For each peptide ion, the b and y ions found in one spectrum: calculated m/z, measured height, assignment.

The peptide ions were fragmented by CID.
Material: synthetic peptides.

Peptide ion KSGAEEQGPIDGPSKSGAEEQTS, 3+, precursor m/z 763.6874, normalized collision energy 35
(1041.982,100)(b21++) (751.852,60)(y15++) (977.953,42)(b20++) (913.432,36)(b19++) (741.365,14)(b15++)
(848.910,13)(b18++) (1112.522,13)(b11) (589.270,10)(y12++) (730.337,7)(b7) (646.784,7)(y13++)
(585.275,6)(b12++) (560.759,6)(y11++) (784.881,6)(b16++) (556.765,6)(b11++) (997.495,6)(b10)
(1169.543,5)(b12) (813.392,5)(b17++) (808.332,5)(y8) (703.326,4)(y14++) (1092.506,3)(b22++)
(499.251,3)(b10++) (677.318,3)(b14++) (1120.512,3)(y11) (1177.533,3)(y12) (602.278,2)(b6)
(593.241,2)(y5) (780.363,2)(y16++) (787.358,2)(b8) (335.156,2)(y3) (936.427,2)(y9)
(633.802,1)(b13++) (664.278,1)(y6) (1292.560,1)(y13) (473.235,1)(b5) (844.392,1)(y17++)
(464.199,1)(y4) (1353.628,1)(b14) (1037.464,1)(y21++) (1023.459,1)(y10) (721.300,1)(y7)
(1080.980,1)(y22++) (344.193,1)(b4) (442.709,1)(b9++) (973.435,1)(y19++) (884.411,1)(b9)
(512.233,1)(y10++) (216.134,1)(b2) (273.156,1)(b3)

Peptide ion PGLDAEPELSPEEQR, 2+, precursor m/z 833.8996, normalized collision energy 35
(1084.527,100)(y9) (583.272,31)(b6) (745.348,21)(y6) (658.315,19)(y5) (383.193,18)(b4)
(1213.570,12)(y10) (1284.607,11)(y11) (922.452,8)(b9) (858.432,8)(y7) (1009.484,7)(b10)
(494.241,5)(y8++) (454.230,4)(b5) (1399.634,3)(y12) (809.368,3)(b8) (1364.622,3)(b13)
(303.178,3)(y2) (987.474,2)(y8) (432.220,2)(y3) (268.166,2)(b3) (1235.579,1)(b12)
(680.325,1)(b7) (1492.680,1)(b14) (756.862,1)(y13++) (542.767,1)(y9++) (607.288,1)(y10++)
(561.263,1)(y4) (1512.718,1)(y13) (785.373,1)(y14++) (1569.739,1)(y14) (1106.536,1)(b11)
(700.320,1)(y12++)

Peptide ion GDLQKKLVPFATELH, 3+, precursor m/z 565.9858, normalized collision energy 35
(407.708,100)(y7++) (814.409,74)(y7) (882.541,69)(b8) (441.774,41)(b8++) (714.398,38)(b13++)
(770.940,30)(b14++) (717.357,20)(y6) (269.161,14)(y2) (570.288,12)(y5) (499.251,11)(y4)
(641.880,9)(y11++) (705.909,7)(y12++) (783.472,7)(b7) (599.353,7)(b11++) (457.243,6)(y8++)
(762.451,6)(y13++) (490.300,6)(b9++) (670.388,6)(b6) (286.140,5)(b3) (392.240,4)(b7++)
(577.832,2)(y10++) (414.198,2)(b4) (649.877,2)(b12++) (913.478,2)(y8) (542.293,2)(b5)
(513.785,1)(y9++) (1026.562,1)(y9) (173.056,1)(b2) (1126.662,1)(b10) (335.698,1)(b6++)
(359.182,1)(y6++) (1197.699,1)(b11) (979.594,1)(b9) (819.964,1)(y14++) (1154.657,1)(y10)
(1410.810,1)(y12) (156.077,1)(y1) (199.605,1)(y3++)

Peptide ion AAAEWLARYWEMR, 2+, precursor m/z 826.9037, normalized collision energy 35
(1347.648,100)(b11) (306.159,52)(y2) (655.827,35)(y9++) (784.345,26)(y5) (1478.688,15)(b12)
(1218.605,13)(b10) (621.281,12)(y4) (869.463,12)(b8) (1032.526,10)(b9) (791.385,9)(y12++)
(642.325,8)(b6) (755.867,8)(y11++) (529.241,7)(b5) (720.348,6)(y10++) (713.362,4)(b7)
(1011.483,3)(y7) (739.848,3)(b12++) (674.328,3)(b11++) (562.787,3)(y8++) (343.161,2)(b4)
(470.727,2)(y6++) (435.202,2)(y3) (435.235,2)(b8++) (940.446,2)(y6) (1124.567,2)(y8)
(516.767,1)(b9++) (1310.646,1)(y9) (506.245,1)(y7++) (1510.726,1)(y11)

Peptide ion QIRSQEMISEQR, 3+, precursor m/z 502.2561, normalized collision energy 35
(519.252,100)(y4) (632.309,55)(y10++) (632.336,55)(y5) (493.758,51)(b8++) (485.283,45)(b4)
(437.216,37)(b7++) (303.178,21)(y2) (432.220,17)(y3) (316.672,14)(y5++) (873.425,14)(b7)
(371.696,12)(b6++) (382.192,10)(y6++) (537.274,10)(b9++) (742.384,8)(b6) (763.377,8)(y6)
(260.130,6)(y4++) (601.795,6)(b10++) (613.342,4)(b5) (665.825,3)(b11++) (446.713,2)(y7++)
(554.259,2)(y9++) (175.119,1)(y1) (892.419,1)(y7) (242.150,1)(b2) (688.851,1)(y11++)
(986.509,1)(b8) (243.145,1)(b4++) (510.743,1)(y8++)

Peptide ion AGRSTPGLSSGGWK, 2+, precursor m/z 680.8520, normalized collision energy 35
(888.457,100)(y9) (1028.512,79)(b12) (1214.591,59)(b13) (621.299,48)(y6) (740.405,46)(b8)
(473.247,44)(b5) (534.267,32)(y5) (827.437,32)(b9) (971.490,28)(b11) (1076.537,25)(y11)
(914.469,21)(b10) (447.235,20)(y4) (1232.638,19)(y12) (616.823,18)(y12++) (333.192,15)(y2)
(390.214,14)(y3) (607.799,13)(b13++) (285.167,13)(b3) (627.321,12)(b7) (989.505,11)(y10)
(514.760,10)(b12++) (645.333,8)(y13++) (791.405,7)(y8) (372.199,6)(b4) (734.383,6)(y7)
(457.738,5)(b10++) (495.256,4)(y10++) (414.222,2)(b9++) (486.249,1)(b11++) (396.206,1)(y8++)
(314.164,1)(b7++)

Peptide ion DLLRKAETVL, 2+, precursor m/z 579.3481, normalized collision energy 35
(513.801,100)(b9++) (521.835,66)(y9++) (826.478,56)(b7) (229.118,23)(b2) (697.436,23)(b6)
(413.743,22)(b7++) (498.303,20)(b4) (464.267,19)(b8++) (626.398,17)(b5) (465.293,15)(y8++)
(927.526,11)(b8) (1026.594,9)(b9) (929.578,7)(y8) (231.170,6)(y2) (342.202,6)(b3)
(816.494,5)(y7) (349.221,5)(b6++) (660.393,5)(y6) (461.261,4)(y4) (332.218,3)(y3)
(408.751,2)(y7++) (532.298,1)(y5) (1042.662,1)(y9)

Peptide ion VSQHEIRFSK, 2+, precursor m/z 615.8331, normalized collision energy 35
(522.783,100)(y8++) (566.299,96)(y9++) (916.500,73)(y7) (779.441,57)(y6) (650.398,54)(y5)
(542.780,48)(b9++) (581.268,46)(b5) (537.314,41)(y4) (458.754,36)(y7++) (850.453,27)(b7)
(694.352,22)(b6) (499.264,21)(b8++) (1084.553,21)(b9) (381.213,18)(y3) (452.225,17)(b4)
(997.521,14)(b8) (425.730,8)(b7++) (234.145,6)(y2) (1044.558,6)(y8) (390.224,4)(y6++)
(315.166,3)(b3) (1131.591,2)(y9) (187.108,1)(b2) (291.138,1)(b5++)

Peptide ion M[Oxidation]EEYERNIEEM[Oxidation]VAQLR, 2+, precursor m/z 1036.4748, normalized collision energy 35
(991.488,100)(y8) (898.436,82)(y14++) (862.445,42)(y7) (833.914,41)(y13++) (687.862,37)(y11++)
(1210.505,36)(b9) (1339.547,29)(b10) (733.403,21)(y6) (1218.615,12)(y10) (968.378,10)(b7)
(1081.462,10)(b8) (962.957,9)(y15++) (586.367,9)(y5) (743.795,7)(b11++) (1897.831,7)(b15)
(854.335,7)(b6) (487.299,7)(y4) (670.277,6)(b10++) (1656.688,6)(b13) (1486.583,6)(b11)
(752.383,6)(y12++) (1104.572,5)(y9) (828.848,5)(b13++) (1585.651,4)(b12) (793.329,4)(b12++)
(949.419,4)(b15++) (1374.716,3)(y11) (416.262,3)(y3) (605.756,2)(b9++) (406.128,2)(b3)
(569.191,2)(b4) (1784.747,2)(b14) (892.877,1)(b14++) (698.234,1)(b5) (496.247,1)(y8++)
(552.790,1)(y9++) (541.235,1)(b8++) (1666.822,1)(y13)

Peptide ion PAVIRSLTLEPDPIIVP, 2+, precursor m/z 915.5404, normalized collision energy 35
(858.009,100)(b16++) (808.475,55)(b15++) (951.599,23)(b9) (1080.641,22)(b10) (751.932,21)(b14++)
(1292.721,10)(b12) (879.482,9)(y8) (1293.730,9)(y12) (737.467,6)(b7) (750.440,6)(y7)
(1615.942,3)(b15) (538.360,3)(y5) (838.515,3)(b8) (537.351,2)(b5) (1502.858,2)(b14)
(695.390,2)(b13++) (992.566,1)(y9) (1093.614,1)(y10) (624.383,1)(b6) (1177.694,1)(b11)
(540.824,1)(b10++) (725.419,1)(y13++) (441.307,1)(y4) (268.166,1)(b3) (381.250,1)(b4)
(1449.831,1)(y13) (831.495,1)(y15++) (589.351,1)(b11++) (653.387,1)(y6) (328.223,1)(y3)
(1715.010,1)(b16) (1389.774,1)(b13) (1562.915,1)(y14) (781.961,1)(y14++) (476.303,1)(b9++)

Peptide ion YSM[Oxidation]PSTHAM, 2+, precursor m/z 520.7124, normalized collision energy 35
(643.287,100)(y6) (395.665,35)(y7++) (398.138,27)(b3) (790.322,16)(y7) (446.187,14)(b8++)
(439.181,10)(y8++) (251.103,6)(b2) (459.202,4)(y4) (877.354,4)(y8) (358.154,3)(y3)
(820.329,3)(b7) (546.234,3)(y5) (495.191,2)(b4) (221.095,2)(y2) (891.367,2)(b8)
(683.271,1)(b6) (582.223,1)(b5) (322.147,1)(y6++) (150.058,1)(y1) (230.105,1)(y4++)